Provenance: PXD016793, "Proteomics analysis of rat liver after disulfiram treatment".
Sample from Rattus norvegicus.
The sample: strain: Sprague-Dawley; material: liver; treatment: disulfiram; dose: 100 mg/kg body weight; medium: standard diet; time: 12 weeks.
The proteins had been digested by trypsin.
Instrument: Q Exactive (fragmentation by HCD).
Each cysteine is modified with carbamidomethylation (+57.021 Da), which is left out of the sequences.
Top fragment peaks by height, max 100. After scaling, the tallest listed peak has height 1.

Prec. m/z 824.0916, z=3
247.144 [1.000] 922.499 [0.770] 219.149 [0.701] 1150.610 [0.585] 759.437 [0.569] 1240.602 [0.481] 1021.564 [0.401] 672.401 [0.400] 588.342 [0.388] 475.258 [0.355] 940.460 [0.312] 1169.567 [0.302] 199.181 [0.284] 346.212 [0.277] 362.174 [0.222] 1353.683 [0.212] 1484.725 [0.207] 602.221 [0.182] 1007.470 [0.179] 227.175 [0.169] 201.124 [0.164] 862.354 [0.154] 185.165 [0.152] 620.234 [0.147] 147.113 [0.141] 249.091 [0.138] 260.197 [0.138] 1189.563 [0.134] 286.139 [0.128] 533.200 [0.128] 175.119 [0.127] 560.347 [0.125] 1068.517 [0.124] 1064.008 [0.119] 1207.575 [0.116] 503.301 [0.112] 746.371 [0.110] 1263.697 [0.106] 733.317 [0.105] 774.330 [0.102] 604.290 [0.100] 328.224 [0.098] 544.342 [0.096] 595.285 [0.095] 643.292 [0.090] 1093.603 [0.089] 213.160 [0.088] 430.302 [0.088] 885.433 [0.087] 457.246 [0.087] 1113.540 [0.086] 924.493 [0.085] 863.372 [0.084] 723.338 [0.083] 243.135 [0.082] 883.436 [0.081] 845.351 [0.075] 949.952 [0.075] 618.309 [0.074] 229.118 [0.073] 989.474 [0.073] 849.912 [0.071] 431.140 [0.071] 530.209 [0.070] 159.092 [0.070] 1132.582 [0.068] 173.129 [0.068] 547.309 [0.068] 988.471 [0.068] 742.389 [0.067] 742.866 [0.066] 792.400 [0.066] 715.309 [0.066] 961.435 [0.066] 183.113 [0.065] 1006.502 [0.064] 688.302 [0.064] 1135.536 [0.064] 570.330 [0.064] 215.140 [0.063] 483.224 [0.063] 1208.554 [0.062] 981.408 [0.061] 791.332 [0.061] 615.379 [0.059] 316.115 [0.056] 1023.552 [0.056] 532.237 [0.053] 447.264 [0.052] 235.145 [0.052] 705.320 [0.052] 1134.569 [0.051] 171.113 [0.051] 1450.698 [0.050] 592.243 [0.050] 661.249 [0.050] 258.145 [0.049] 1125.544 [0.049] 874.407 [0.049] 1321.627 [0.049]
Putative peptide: IITM[Oxidation]LPSSM[Oxidation]NSIEVYSGANGILK - 0.99
Intensity explained: 42%
Backbone bonds with an ion: 17 of 22
Organism: Rattus norvegicus
Measured neutral mass: 2469.253 Da
Order not fixed by the main ion series: P6-S7, S8-M9, N10-S11, G20-I21
Peak identities: {"147.11": "y1", "260.20": "y2", "430.30": "y4", "544.34": "y5", "615.38": "y6", "672.40": "y7", "759.44": "y8", "922.50": "y9", "1021.56": "y10", "1150.61": "y11", "1263.70": "y12", "849.91": "y16(2+)", "227.18": "b2", "328.22": "b3", "475.26": "b4", "588.34": "b5", "1006.50": "b9", "1207.58": "b11", "1132.58": "y11-18", "1113.54": "y21-18(2+)", "457.25": "b4-18", "570.33": "b5-18", "988.47": "b9-18", "1189.56": "b11-18", "199.18": "a2", "447.26": "a4", "560.35": "a5", "362.17": "internal ITM[Oxidation]", "533.20": "internal PSSM[Oxidation]N", "620.23": "internal PSSM[Oxidation]NS", "989.47": "b9-18 13C"}